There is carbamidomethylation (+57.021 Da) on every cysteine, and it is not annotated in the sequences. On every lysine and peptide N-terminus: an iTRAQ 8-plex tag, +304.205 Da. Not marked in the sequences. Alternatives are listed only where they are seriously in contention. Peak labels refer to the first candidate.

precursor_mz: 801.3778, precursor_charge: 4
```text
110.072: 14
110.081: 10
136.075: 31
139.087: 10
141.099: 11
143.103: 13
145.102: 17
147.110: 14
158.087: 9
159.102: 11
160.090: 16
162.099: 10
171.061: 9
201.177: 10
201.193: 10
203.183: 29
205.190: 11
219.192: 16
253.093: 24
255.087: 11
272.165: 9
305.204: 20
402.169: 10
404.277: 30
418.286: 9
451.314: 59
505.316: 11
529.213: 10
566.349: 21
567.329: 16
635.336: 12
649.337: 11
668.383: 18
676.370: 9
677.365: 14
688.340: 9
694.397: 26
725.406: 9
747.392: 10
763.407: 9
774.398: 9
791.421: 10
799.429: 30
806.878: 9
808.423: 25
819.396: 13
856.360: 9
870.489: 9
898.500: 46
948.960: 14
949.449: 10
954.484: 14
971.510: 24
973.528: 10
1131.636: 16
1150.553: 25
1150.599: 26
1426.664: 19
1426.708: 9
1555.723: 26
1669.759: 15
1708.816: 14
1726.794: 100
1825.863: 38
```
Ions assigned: 1726.794 -> b13, 451.314 -> y1, 898.500 -> b5, 1825.863 -> b14, 136.075 -> Y immonium, 404.277 -> b1, 799.429 -> b4, 1150.599 -> b7, 694.397 -> y3, 1555.723 -> b10, 253.093 -> internal HD, 971.510 -> y5, 566.349 -> y2, 668.383 -> b3, 1669.759 -> b12, 948.960 -> b15²⁺, 110.072 -> H immonium, 677.365 -> y3-NH3, 954.484 -> y5-NH3, 1708.816 -> b13-H2O, 505.316 -> b2, 649.337 -> b8²⁺, 791.421 -> y4-NH3, 806.878 -> b11²⁺, 1426.708 -> b9
Suggested sequence: VTYMVHDFEEGGGVAM(+15.99)GMYNQDK (confidence 55%); or VTYMVHDFEEGGGVAMGM(+15.99)YNQDK (confidence 45%)
The doubt is over which residue is modified.
From protein: Isocitrate dehydrogenase [NADP] cytoplasmic (Idh1, O88844) | Observed mass: 3201.482 Da

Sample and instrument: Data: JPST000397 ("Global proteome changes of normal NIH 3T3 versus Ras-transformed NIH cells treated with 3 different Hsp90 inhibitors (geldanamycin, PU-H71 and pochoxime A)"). Sample origin: Mus musculus. Experimental condition: material: cultured fibroblast cells; time: 24 h treatment; medium: DMEM with 10% fetal bovine serum; mixed in run: normal NIH-3T3 and Ras-transformed NIH-3T3 cells treated with vehicle (DMSO), geldanamycin, PU-H71 or pochoxime A. Proteolysis was carried out with trypsin. Instrument | TripleTOF 5600.